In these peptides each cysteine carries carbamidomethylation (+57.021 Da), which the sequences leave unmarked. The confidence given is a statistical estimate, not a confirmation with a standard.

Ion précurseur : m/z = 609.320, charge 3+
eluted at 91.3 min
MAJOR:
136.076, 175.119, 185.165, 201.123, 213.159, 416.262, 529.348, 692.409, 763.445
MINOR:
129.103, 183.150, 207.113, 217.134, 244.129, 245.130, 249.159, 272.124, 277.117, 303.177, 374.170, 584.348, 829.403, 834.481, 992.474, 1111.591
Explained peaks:
175.119: y1 +R
303.177: y2 +Q
416.262: y3 +L
529.348: y4 +I
692.409: y5 +Y
763.445: y6 +A
834.481: y7 +A
1111.591: y10 +GGY
213.159: b2 +IV
829.403: b8
992.474: b9 +Y
185.165: a2
217.134: int. PF-CO
245.130: int. PF
277.117: int. FE
374.170: int. EPF
136.076: imm. Y
Assignment: IVEPFEGGYAAYILQR
P(correct): 0.75
Next best: LVEPFEGGYAAYILQR [0.25]
These differ only by I and L, which have the same mass.

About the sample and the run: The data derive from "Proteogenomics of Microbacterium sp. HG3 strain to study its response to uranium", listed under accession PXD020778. The sample was sourced from Microbacterium sp. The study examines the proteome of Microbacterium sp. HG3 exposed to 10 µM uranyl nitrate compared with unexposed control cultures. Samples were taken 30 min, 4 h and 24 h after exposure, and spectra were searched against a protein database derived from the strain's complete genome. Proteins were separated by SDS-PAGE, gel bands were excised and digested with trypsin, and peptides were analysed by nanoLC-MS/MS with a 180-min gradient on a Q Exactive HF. The sample: strain: HG3. The digesting enzyme was trypsin. Source instrument: Q Exactive HF.